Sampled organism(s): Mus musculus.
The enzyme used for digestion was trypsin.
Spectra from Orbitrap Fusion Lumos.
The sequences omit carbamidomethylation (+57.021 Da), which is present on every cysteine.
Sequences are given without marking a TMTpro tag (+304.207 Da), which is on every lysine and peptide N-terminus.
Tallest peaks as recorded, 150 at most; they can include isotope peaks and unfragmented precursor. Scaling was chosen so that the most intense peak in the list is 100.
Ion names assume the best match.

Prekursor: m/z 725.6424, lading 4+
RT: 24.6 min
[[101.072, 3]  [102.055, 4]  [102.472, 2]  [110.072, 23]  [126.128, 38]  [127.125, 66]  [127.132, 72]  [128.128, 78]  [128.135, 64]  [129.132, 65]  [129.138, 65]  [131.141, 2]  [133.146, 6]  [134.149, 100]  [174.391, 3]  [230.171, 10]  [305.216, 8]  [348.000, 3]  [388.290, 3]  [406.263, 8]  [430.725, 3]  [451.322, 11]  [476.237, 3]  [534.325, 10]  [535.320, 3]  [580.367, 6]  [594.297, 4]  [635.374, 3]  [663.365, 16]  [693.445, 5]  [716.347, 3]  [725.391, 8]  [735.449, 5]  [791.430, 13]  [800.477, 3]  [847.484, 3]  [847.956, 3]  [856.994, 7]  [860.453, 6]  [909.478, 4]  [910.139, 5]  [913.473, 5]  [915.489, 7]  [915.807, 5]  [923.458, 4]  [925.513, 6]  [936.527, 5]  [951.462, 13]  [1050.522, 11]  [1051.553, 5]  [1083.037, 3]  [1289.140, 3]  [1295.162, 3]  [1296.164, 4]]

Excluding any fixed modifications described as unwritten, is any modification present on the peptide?
Nope.

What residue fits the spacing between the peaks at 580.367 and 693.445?
Peak-to-peak difference 113.078; matches leucine or isoleucine (L/I), residue mass 113.084.

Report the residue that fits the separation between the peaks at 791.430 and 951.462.
The distance between the peaks is 160.032, which fits the residue mass of cysteine (C) with carbamidomethylation, 160.031.

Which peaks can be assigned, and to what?
451.322 = y1 +K, 580.367 = y2 +E, 693.445 = y3 +L, 936.527 = y5 +NE, 735.449 = y7(2+) +TK, 856.994 = y9(2+) +NE, 925.513 = y10(2+) +H, 406.263 = b1 +T, 534.325 = b2 +Q, 663.365 = b3 +E, 791.430 = b4 +Q, 951.462 = b5 +C, 1050.522 = b6 +V, 594.297 = b7(2+) +H, 635.374 = a3, 923.458 = a5, 101.072 = immonium Q, 102.055 = immonium E, 110.072 = immonium H, 305.216 = whole tag, 126.128 = reporter ion, 127.125 = reporter ion, 127.132 = reporter ion, 128.128 = reporter ion, 128.135 = reporter ion, 129.132 = reporter ion, 129.138 = reporter ion, 131.141 = reporter ion, 133.146 = reporter ion, 134.149 = reporter ion

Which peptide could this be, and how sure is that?
- TQEQCVHNETKNELEK: very strong, 99%

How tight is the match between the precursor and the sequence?
Theoretical m/z 725.6405; mass error +2.7 ppm.